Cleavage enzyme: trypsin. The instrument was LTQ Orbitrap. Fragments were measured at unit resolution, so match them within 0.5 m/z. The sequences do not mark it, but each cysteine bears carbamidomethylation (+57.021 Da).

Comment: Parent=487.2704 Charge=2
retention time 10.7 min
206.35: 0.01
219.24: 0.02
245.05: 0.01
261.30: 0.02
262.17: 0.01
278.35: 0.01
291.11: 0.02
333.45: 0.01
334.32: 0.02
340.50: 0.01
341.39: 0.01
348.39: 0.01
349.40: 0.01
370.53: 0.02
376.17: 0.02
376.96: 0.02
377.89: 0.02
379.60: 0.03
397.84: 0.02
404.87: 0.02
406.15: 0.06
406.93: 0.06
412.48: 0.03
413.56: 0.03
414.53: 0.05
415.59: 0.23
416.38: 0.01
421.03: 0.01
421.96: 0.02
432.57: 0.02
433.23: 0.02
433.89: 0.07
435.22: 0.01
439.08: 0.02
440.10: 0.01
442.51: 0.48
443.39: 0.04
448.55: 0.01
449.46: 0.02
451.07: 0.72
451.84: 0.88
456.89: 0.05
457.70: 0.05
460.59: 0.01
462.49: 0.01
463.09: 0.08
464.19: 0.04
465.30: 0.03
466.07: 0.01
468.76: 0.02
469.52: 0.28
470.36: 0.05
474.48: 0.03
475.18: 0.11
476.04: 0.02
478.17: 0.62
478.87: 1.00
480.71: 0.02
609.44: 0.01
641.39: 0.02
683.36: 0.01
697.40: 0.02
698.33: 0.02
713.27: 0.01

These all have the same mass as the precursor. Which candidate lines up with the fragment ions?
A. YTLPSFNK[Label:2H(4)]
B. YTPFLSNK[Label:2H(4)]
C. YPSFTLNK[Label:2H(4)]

(C)
Count of matched b and y ions: 4 for A, 2 for B and 6 for C.

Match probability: 85%
Matched peaks:
478.17 → prec-H2O(2+)